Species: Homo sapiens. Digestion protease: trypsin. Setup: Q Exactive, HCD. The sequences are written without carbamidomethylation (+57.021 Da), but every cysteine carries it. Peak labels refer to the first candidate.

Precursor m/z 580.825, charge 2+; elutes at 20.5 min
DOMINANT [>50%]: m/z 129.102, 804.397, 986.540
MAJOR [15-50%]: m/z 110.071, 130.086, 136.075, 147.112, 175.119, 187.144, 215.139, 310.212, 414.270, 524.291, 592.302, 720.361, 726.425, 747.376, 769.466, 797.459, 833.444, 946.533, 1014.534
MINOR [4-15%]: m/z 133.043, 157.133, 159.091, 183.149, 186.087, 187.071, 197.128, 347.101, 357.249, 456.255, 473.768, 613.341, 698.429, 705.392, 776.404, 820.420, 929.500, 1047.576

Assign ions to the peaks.
147.11 (y1 +K), 357.25 (y3 +PL), 414.27 (y4 +G), 705.39 (y6 +YQ), 820.42 (y7 +D), 456.26 (b4), 747.38 (b6 +YQ), 804.40 (b7 +G), 1014.53 (b9 +PL), 129.10 (y1-H2O), 130.09 (y1-NH3), 157.13 (a2), 776.40 (a7), 986.54 (a9), 136.08 (imm Y)

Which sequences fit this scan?
AIRDYQGPLK
Confidence: 0.99

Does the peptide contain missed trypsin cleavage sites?
missed=1; after R3.